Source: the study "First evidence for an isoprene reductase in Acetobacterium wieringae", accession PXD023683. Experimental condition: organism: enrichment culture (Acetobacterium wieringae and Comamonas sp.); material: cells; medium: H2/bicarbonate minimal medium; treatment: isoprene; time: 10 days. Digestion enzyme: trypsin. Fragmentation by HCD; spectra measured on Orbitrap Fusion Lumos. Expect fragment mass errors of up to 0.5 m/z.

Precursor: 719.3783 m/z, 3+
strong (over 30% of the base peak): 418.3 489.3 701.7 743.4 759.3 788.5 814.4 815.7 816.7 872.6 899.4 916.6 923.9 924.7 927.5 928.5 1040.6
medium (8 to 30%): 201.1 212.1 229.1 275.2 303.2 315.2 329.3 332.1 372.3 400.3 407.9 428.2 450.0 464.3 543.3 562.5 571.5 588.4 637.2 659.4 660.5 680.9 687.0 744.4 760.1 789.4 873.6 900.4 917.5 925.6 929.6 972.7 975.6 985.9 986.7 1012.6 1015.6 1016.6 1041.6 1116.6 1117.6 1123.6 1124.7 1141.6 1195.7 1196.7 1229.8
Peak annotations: y2 at 303.2; y7 at 815.7; y8 at 872.6; y11 at 1229.8; y18++ at 985.9; b8++ at 407.9; b9++ at 464.3; b8 or y14++ at 814.4; b9 or b18++ at 927.5; y7 13C at 816.7; y8 13C at 873.6
Ranking:
#1 ADSALAERISRNGQALAEQR 0.55
#2 none of these 0.45
Neutral mass: 2155.113 Da